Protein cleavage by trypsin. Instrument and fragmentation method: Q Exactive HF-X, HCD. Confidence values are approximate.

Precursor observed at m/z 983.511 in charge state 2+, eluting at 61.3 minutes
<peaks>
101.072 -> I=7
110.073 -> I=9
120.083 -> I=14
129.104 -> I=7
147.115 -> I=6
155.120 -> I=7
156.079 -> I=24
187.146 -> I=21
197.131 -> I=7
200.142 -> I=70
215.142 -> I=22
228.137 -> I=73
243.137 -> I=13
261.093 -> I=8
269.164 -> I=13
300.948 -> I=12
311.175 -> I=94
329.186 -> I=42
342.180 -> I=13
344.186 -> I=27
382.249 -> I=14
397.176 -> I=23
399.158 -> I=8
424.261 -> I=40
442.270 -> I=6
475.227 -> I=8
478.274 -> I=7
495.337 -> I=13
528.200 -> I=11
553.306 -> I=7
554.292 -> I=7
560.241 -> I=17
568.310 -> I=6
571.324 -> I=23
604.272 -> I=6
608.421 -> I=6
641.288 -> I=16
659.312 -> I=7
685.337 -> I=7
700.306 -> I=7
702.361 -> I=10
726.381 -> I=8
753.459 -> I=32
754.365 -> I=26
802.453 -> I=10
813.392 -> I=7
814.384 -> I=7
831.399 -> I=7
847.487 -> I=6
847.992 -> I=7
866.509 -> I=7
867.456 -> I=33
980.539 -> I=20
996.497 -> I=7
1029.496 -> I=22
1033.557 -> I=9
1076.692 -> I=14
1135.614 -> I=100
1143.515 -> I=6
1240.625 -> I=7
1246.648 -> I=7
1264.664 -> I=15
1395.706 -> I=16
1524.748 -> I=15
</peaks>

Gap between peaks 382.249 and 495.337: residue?
A difference of 113.088 is observed; it matches leucine or isoleucine (L/I), residue mass 113.084.

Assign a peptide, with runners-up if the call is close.
NITIEMEPGDEELLLLH, 99%

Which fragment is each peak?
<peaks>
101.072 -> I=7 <unassigned>
110.073 -> I=9 <imm H>
120.083 -> I=14 <unassigned>
129.104 -> I=7 <unassigned>
147.115 -> I=6 <unassigned>
155.120 -> I=7 <unassigned>
156.079 -> I=24 <y1+>
187.146 -> I=21 <internal IT-CO>
197.131 -> I=7 <internal IT-H2O>
200.142 -> I=70 <a2+>
215.142 -> I=22 <internal IT>
228.137 -> I=73 <b2+>
243.137 -> I=13 <internal IE>
261.093 -> I=8 <internal EM>
269.164 -> I=13 <y2+>
300.948 -> I=12 <unassigned>
311.175 -> I=94 <b3-H2O+>
329.186 -> I=42 <b3+>
342.180 -> I=13 <unassigned>
344.186 -> I=27 <internal TIE>
382.249 -> I=14 <y3+>
397.176 -> I=23 <unassigned>
399.158 -> I=8 <internal EPGD>
424.261 -> I=40 <b4-H2O+>
442.270 -> I=6 <b4+>
475.227 -> I=8 <internal TIEM>
478.274 -> I=7 <unassigned>
495.337 -> I=13 <y4+>
528.200 -> I=11 <internal PGDEE>
553.306 -> I=7 <b5-H2O+>
554.292 -> I=7 <b5-NH3+>
560.241 -> I=17 <unassigned>
568.310 -> I=6 <y10++>
571.324 -> I=23 <b5+>
604.272 -> I=6 <unassigned>
608.421 -> I=6 <y5+>
641.288 -> I=16 <internal PGDEEL>
659.312 -> I=7 <unassigned>
685.337 -> I=7 <b6-NH3+>
700.306 -> I=7 <unassigned>
702.361 -> I=10 <b6+>
726.381 -> I=8 <unassigned>
753.459 -> I=32 <unassigned>
754.365 -> I=26 <unassigned>
802.453 -> I=10 <unassigned>
813.392 -> I=7 <b7-H2O+>
814.384 -> I=7 <b7-NH3+>
831.399 -> I=7 <b7+>
847.487 -> I=6 <unassigned>
847.992 -> I=7 <unassigned>
866.509 -> I=7 <y7+>
867.456 -> I=33 <unassigned>
980.539 -> I=20 <unassigned>
996.497 -> I=7 <unassigned>
1029.496 -> I=22 <unassigned>
1033.557 -> I=9 <unassigned>
1076.692 -> I=14 <unassigned>
1135.614 -> I=100 <y10+>
1143.515 -> I=6 <unassigned>
1240.625 -> I=7 <unassigned>
1246.648 -> I=7 <y11-H2O+>
1264.664 -> I=15 <y11+>
1395.706 -> I=16 <y12+>
1524.748 -> I=15 <y13+>
</peaks>

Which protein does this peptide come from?
6-phospho-beta-glucosidase (RAK27_12910, A0AAW9K7Z4, Carnobacterium maltaromaticum), residues 297 to 313.

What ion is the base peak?
m/z 1135.614 is due to y10+, that is, the last 10 residues (PGDEELLLLH), charge 1+.

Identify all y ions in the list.
y1, y2, y3, y4, y5, y7, y10, y11, y12 and y13.